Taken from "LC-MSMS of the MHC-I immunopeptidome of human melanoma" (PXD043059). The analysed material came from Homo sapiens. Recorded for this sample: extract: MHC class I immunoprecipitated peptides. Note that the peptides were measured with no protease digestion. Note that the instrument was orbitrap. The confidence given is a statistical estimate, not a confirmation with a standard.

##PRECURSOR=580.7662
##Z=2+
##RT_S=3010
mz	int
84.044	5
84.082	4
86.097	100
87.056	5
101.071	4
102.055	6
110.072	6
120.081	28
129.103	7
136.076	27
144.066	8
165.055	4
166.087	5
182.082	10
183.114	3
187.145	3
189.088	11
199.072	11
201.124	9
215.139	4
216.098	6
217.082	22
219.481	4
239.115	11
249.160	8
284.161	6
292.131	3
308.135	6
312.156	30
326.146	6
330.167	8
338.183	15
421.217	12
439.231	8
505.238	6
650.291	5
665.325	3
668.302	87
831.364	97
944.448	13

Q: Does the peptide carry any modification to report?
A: None to report.

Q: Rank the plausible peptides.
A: DTIYSGADRY - confident

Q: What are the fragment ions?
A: immonium L/I (86.10) | immonium Y (136.08) | y1 (182.08) | internal TI-CO (187.15) | a2 (189.09) | b2-H2O (199.07) | internal TI (215.14) | internal SGA (216.10) | b2 (217.08) | b3-H2O (312.16) | b3 (330.17) | y2 (338.18) | y6-H2O (650.29) | y6 (668.30) | y7 (831.36) | y8 (944.45)

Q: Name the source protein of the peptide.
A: B9 domain-containing protein 2 (B9D2, Q9BPU9), residues 138 to 147.

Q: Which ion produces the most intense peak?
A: The peak at m/z 86.097 is the ion immonium L/I, which here means the immonium ion of leucine or isoleucine.

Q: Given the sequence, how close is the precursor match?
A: Since the calculated m/z is 580.7646, the error works out to +2.8 ppm.

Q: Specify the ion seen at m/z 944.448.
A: At m/z 944.448 the ion is y8, which denotes the last 8 residues (IYSGADRY), charge 1+.